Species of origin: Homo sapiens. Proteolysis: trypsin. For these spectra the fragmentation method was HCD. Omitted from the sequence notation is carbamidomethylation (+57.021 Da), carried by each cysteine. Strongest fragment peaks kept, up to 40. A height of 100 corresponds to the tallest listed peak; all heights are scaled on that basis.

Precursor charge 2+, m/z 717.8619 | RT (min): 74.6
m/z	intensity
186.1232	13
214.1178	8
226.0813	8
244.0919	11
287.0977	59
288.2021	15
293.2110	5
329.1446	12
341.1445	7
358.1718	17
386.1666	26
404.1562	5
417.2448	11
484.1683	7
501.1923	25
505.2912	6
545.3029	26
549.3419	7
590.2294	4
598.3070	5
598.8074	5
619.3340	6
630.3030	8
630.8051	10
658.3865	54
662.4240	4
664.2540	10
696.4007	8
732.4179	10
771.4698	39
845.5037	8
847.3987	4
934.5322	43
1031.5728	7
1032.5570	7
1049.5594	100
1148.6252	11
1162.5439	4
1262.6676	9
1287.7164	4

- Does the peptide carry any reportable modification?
  Yes, it has carbamylation on the N-terminus.

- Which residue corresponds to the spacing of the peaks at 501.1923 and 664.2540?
  The gap amounts to 163.0617; the matching residue is tyrosine (Y) at residue mass 163.0633.

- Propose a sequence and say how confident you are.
  [+43.0058]-ENVDYIIQELR
Chance of being right: 99%

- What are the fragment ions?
  288.2021,y2
417.2448,y3
545.3029,y4
658.3865,y5
771.4698,y6
934.5322,y7
1049.5594,y8
1148.6252,y9
1262.6676,y10
287.0977,b2
386.1666,b3
501.1923,b4
664.2540,b5
484.1683,b4-NH3
358.1718,a3
186.1232,int(NV-CO)
214.1178,int(NV)
329.1446,int(NVD)

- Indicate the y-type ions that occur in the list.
  y2, y3, y4, y5, y6, y7, y8, y9 and y10.